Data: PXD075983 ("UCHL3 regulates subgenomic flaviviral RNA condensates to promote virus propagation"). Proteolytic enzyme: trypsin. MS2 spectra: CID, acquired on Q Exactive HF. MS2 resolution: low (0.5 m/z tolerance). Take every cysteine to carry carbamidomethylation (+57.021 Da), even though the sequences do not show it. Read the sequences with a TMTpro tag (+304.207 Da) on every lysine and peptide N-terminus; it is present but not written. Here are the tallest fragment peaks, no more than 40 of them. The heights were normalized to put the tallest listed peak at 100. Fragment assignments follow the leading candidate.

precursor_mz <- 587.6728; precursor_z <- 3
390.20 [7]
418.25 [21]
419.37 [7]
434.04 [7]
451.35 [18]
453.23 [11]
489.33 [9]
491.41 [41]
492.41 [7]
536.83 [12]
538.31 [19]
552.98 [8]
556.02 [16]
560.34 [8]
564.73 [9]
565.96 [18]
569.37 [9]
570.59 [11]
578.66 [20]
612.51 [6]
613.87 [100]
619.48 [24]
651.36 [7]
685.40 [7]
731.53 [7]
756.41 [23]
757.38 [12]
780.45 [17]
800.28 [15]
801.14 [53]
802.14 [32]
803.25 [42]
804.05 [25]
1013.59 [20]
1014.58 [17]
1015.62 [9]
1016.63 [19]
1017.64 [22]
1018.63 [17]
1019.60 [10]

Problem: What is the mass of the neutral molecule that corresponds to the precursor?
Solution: 1759.997 Da, where the mass equals 3 times (m/z − 1.00728).

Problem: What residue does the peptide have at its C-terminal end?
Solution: Lysine, i.e. K.

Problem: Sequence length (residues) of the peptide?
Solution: The peptide has 9 residues.

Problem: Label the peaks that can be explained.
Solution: y1 451.35, y2 538.31, y3 651.36, y4 780.45, b1 418.25, b4^2 434.04, b5^2 491.41, b6^2 556.02, b7^2 612.51, a1 390.20, b1 13C 419.37

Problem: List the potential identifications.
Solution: IRYEDEISK, probability 0.99

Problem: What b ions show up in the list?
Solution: b1, b4, b5, b6 and b7.